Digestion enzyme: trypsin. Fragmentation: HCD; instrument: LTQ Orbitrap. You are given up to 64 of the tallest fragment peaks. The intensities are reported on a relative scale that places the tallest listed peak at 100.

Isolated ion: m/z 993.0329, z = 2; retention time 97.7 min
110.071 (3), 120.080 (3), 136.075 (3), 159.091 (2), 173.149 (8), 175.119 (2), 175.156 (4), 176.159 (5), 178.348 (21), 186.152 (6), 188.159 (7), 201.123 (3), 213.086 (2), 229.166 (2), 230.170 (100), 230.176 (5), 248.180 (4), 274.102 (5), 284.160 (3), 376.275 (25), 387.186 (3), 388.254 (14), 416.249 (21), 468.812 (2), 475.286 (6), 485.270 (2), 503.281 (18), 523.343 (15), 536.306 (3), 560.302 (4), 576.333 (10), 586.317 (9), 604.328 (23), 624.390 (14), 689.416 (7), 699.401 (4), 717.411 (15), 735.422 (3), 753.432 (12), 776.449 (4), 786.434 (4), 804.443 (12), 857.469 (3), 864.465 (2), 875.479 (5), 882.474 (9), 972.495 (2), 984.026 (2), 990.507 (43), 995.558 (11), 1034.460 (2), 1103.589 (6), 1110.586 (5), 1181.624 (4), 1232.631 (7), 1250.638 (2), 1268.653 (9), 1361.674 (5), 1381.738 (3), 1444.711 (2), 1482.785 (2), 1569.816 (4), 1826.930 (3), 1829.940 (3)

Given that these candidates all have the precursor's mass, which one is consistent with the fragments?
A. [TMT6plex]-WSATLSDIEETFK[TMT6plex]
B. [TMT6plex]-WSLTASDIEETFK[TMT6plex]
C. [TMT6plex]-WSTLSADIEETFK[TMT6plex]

C
Matched b and y ions by option: 16 for A, 18 for B and 22 for C.

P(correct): 99%
Fragment annotation: 376.275: y1, 523.343: y2, 624.390: y3, 753.432: y4, 882.474: y5, 995.558: y6, 1110.586: y7, 1181.624: y8, 1268.653: y9, 1381.738: y10, 1482.785: y11, 1569.816: y12, 416.249: b1, 503.281: b2, 604.328: b3, 717.411: b4, 804.443: b5, 875.479: b6, 990.507: b7, 1103.589: b8, 1232.631: b9, 1361.674: b10, 735.422: y4-H2O, 864.465: y5-H2O, 1250.638: y9-H2O, 485.270: b2-H2O, 586.317: b3-H2O, 699.401: b4-H2O, 786.434: b5-H2O, 857.469: b6-H2O, 972.495: b7-H2O, 1444.711: b11-H2O, 388.254: a1, 475.286: a2, 576.333: a3, 689.416: a4, 776.449: a5, 984.026: p-H2O^2+, 201.123: LS internal, 274.102: SAD internal, 387.186: LSAD internal, 120.080: immonium F, 159.091: immonium W, 230.170: cleaved tag